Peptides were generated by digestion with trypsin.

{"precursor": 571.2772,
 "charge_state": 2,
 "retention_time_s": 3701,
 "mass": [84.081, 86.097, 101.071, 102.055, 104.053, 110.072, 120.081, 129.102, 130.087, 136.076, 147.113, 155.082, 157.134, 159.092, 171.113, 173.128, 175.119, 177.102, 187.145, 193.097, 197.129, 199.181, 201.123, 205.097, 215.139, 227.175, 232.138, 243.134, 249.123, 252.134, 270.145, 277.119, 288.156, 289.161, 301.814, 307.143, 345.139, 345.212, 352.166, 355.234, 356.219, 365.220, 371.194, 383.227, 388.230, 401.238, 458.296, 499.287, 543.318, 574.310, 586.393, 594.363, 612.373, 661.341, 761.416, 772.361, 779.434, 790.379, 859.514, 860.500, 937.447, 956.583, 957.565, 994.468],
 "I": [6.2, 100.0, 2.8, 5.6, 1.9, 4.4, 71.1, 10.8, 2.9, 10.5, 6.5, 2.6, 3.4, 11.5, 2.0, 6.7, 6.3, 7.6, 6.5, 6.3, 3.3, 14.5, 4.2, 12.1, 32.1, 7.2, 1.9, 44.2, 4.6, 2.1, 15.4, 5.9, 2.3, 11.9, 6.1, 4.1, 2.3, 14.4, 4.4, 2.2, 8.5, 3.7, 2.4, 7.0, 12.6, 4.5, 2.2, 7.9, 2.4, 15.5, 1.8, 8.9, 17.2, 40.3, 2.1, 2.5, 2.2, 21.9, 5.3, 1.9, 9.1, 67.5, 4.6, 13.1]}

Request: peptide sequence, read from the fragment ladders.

Precursor m/z = 571.2772, charge = 2+, neutral mass = 1140.540 Da.

Reading from the C-terminal end, the y series starts at water plus a proton (19.018):
y1 175.119: +156.101 = R
y2 232.138: +57.019 = G
y3 289.161: +57.023 = G
y4 388.230: +99.069 = V
y5 574.310: +186.080 = W
y6 661.341: +87.031 = S
y7 790.379: +129.038 = E
y8 937.447: +147.068 = F
y9 994.468: +57.021 = G
Subtract the last y ion from the whole peptide (MH+): 147.08 = F

b series, read from the N-terminus, beginning at a proton (1.007):
b2 205.097: +204.090 = a gap, perhaps F + G
b3 352.166: +147.069 = F

Matched peptide: FGFESWVGGR. Calculated mass: 1140.535 Da.

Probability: 0.99
Marked peaks:
102.055 imm E
120.081 imm F
159.092 imm W
175.119 y1+
177.102 a2+
205.097 b2+
232.138 y2+
289.161 y3+
352.166 b3+
388.230 y4+
574.310 y5+
661.341 y6+
772.361 y7-H2O+
790.379 y7+
937.447 y8+
994.468 y9+